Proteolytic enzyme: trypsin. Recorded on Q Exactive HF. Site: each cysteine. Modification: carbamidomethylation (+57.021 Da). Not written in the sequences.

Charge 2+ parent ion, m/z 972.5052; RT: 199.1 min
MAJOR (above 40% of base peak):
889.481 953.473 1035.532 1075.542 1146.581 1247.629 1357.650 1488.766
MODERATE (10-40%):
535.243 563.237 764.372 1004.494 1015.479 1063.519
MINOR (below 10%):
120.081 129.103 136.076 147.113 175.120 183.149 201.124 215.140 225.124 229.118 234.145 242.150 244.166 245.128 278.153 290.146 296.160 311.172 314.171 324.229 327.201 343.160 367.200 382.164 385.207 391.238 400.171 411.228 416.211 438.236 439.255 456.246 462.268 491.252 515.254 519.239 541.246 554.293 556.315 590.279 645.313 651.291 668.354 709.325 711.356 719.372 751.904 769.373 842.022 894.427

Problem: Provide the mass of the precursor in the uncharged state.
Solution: 1942.996 Da; that is (m/z − 1.00728) times 2.

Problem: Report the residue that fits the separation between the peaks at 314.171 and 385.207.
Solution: The distance between the peaks is 71.036, which fits the residue mass of alanine (A), 71.037.

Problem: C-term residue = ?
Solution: Arginine, R.

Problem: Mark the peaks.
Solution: 175.120 y1, 201.124 int(TV), 215.140 a2, 225.124 b2-H2O, 242.150 int(LQ), 245.128 y2-NH3, 296.160 b3-H2O, 314.171 b3, 327.201 int(IAAA), 367.200 b4-H2O, 385.207 b4, 438.236 b5-H2O, 456.246 b5, 462.268 y4, 719.372 y6, 889.481 y8, 1004.494 y9, 1075.542 y10, 1146.581 y11, 1247.629 y12, 1488.766 y14

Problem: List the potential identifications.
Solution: EIAAALQTAADGLQETVSR, probability 99%

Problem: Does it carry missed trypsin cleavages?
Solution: There are none.